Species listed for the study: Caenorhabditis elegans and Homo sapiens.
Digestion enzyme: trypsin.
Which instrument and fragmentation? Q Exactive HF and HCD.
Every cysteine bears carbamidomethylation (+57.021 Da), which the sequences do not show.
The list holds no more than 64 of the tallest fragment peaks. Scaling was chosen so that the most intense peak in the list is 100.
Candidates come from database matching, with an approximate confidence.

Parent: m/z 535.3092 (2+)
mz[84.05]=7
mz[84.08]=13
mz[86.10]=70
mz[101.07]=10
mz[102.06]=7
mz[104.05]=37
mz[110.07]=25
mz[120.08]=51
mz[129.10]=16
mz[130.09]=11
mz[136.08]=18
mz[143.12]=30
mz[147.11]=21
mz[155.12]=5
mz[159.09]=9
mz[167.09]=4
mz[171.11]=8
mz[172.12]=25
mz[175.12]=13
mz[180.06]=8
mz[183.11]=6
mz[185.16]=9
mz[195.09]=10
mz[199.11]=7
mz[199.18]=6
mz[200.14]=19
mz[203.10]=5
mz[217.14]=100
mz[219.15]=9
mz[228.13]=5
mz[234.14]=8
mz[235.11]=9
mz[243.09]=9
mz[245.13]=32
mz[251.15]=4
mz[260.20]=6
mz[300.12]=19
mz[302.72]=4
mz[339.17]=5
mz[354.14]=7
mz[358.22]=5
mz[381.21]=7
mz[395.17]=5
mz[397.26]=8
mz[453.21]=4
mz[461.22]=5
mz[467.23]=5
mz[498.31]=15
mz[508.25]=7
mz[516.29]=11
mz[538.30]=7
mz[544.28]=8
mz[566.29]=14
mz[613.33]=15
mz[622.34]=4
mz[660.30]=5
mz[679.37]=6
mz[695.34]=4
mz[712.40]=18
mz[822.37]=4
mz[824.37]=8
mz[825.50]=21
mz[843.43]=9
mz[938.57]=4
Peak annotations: 84.08 -> Imm-K-NH3, 86.10 -> Imm-L/I, 104.05 -> Imm-M, 110.07 -> Imm-H, 129.10 -> y1-H2O, 130.09 -> y1-NH3, 147.11 -> y1, 217.14 -> a2, 245.13 -> b2, 251.15 -> HL internal, 260.20 -> y2, 354.14 -> DTH internal, 358.22 -> b3, 397.26 -> y3, 453.21 -> VDTH internal, 467.23 -> DTHL internal, 498.31 -> y4, 613.33 -> y5, 712.40 -> y6, 938.57 -> y8
Sequence: MLLVDTHLK, high
Modifications: none; Calculated mass: 1068.6002 Da; Precursor mass error: +3.5 ppm; Share of listed intensity explained: 48%; Cleavages seen: 8 of 8; Protein match: glutamate synthase (NADH) (CELE_W07E11.1, K8F7V7); Measured neutral mass: 1068.604 Da